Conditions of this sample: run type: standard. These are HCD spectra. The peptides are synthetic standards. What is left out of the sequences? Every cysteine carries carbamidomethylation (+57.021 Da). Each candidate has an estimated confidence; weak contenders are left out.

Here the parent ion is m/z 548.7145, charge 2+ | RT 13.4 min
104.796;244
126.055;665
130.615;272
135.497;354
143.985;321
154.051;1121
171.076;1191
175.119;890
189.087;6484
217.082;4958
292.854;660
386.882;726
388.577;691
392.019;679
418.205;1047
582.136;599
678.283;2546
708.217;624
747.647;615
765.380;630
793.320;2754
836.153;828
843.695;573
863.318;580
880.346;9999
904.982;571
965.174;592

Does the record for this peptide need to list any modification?
No.

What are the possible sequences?
SESDMENER, near certain, 99%

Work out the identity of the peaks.
y1 = 175.119, y3 = 418.205, y5 = 678.283, y6 = 793.320, y7 = 880.346, b2 = 217.082, y7-NH3 = 863.318, a2 = 189.087